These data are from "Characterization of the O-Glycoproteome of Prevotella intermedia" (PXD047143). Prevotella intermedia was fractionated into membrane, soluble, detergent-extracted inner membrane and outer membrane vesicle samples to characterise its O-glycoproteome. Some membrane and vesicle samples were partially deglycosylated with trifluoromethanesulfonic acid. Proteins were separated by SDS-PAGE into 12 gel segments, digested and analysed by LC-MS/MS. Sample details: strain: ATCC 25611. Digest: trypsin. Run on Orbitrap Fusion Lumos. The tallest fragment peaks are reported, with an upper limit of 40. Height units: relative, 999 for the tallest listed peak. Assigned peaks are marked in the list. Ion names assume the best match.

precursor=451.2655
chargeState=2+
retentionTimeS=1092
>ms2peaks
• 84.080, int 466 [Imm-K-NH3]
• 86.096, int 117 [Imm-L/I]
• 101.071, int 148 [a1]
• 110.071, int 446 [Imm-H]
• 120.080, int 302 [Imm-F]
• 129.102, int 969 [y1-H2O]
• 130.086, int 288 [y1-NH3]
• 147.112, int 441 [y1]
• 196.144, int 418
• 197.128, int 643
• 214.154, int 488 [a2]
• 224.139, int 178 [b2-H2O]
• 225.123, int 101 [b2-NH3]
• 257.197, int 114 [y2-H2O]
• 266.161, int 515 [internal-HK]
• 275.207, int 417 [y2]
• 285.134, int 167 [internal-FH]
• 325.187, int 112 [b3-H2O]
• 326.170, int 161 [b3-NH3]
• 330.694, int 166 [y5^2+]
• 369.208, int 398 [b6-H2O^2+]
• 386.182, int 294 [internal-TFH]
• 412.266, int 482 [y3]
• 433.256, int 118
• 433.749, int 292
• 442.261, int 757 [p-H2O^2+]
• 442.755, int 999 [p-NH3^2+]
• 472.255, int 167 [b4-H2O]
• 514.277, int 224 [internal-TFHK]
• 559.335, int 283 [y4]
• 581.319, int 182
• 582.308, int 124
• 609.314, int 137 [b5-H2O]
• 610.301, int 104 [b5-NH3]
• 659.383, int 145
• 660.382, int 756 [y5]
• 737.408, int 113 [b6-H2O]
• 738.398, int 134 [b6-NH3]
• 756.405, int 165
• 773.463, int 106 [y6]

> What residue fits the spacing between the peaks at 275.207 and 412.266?
That is a gap of 137.059, so it matches histidine (H) (residue mass 137.059).

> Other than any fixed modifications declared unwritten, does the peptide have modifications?
No reportable modification.

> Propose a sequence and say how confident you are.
{"QLTFHKK": "very strong, 99%"}

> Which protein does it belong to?
Tricorn protease homolog (CUB97_03705, A0A2M8M8C2), residues 250 to 256; number of other genes with the same peptide: 13.

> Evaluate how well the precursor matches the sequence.
The expected m/z is 451.2663, making the error -1.9 ppm.

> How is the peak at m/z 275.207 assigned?
You are looking at y2 at m/z 275.207, which corresponds to the last 2 residues (KK), charge 1+.